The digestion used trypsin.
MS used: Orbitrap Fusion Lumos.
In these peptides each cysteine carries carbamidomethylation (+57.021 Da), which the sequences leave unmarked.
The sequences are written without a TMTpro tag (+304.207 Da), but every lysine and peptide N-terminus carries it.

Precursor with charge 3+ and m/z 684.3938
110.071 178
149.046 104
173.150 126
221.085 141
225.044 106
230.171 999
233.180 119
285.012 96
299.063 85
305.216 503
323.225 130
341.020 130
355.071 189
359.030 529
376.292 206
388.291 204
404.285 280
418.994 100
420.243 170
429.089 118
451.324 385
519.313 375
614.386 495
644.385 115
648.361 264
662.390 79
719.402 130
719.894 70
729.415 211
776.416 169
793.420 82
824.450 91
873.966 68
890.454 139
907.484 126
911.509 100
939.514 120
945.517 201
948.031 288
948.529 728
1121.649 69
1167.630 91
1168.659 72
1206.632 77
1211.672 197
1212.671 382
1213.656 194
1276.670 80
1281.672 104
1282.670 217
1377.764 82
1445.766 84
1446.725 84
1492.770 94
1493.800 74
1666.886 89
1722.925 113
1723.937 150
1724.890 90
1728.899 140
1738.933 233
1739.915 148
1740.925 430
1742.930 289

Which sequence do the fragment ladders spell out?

With a charge of 3+, the precursor at m/z 684.3938 amounts to 2050.160 Da as a neutral molecule.

y series (read from the C-terminus; start 19.018, water plus a proton):
y1 451.324: +432.306 = K(+304.21)
y2 614.386: +163.062 = Y
y3 729.415: +115.029 = D
Whole peptide (MH+) minus the last y ion: 1321.75 = a gap that this step does not resolve

b series, N-terminal end first, starting from the mass of a proton (1.007):
b1 404.285: +403.278 = V with the terminal +304.21
b2 519.313: +115.028 = D
b3 648.361: +129.048 = E
b4 776.416: +128.055 = Q
b5 890.454: +114.038 = N

Given the precursor mass, the b ion at 890.454 and the y ion at 729.415 break bonds that are 432.31 apart: K(+304.21)

The peptide that matches is VDEQNKDYK, with a calculated mass of 2050.152 Da.

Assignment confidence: 0.99
Peak labels: y1 (451.324); y2 (614.386); y3 (729.415); y8^2 (824.450); b1 (404.285); b2 (519.313); b3 (648.361); b4 (776.416); b5 (890.454); b7^2 (719.402); a1 (376.292); whole tag (305.216)